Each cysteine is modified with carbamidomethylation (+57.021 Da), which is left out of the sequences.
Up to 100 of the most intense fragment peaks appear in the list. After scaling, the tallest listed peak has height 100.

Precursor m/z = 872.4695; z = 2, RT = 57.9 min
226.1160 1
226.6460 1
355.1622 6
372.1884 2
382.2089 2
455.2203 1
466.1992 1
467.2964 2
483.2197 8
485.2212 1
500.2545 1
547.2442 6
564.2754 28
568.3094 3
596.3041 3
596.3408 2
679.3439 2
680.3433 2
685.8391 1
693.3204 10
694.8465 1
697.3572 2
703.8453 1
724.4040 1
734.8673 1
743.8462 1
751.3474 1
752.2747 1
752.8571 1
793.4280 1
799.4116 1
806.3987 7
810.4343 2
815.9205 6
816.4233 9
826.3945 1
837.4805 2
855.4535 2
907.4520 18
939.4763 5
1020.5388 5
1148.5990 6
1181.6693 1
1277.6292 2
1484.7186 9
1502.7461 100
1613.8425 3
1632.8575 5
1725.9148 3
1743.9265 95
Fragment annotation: PQ internal (226.12), PQE internal (355.16), b4+ (467.30), PQEQ internal (483.22), y4-NH3+ (547.24), y4+ (564.28), PQEQL internal (596.30), b5+ (596.34), y5+ (693.32), y11-NH3++ (694.85), b6+ (724.40), y6+ (806.40), y13++ (815.92), y13++ 13C (816.42), b7+ (837.48), y7+ (907.45), y8+ (1020.54), y9+ (1148.60), y10+ (1277.63), y12-H2O+ (1484.72), y12+ (1502.75), prec+ (1743.93)
Peptide candidates:
#1 IKPQEQLTLEPYER	0.99
Monoisotopic mass: 1742.9203 Da
Mass error: +2.4 ppm
Intensity explained: 86%
Bonds covered: 9 of 13
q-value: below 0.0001
Species: Schizosaccharomyces pombe
Stretches of unproven order: P3-Q4, P11-R14

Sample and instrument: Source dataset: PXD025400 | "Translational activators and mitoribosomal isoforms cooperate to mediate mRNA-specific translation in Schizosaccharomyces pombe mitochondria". Taxon: Schizosaccharomyces pombe 927. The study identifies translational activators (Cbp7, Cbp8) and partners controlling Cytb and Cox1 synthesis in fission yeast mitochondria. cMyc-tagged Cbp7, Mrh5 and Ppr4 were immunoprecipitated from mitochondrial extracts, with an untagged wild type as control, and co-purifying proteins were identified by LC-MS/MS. Experimental condition: material: mitochondria; extract: anti-cMyc immunoprecipitate. Digested with trypsin. The instrument used was timsTOF Pro.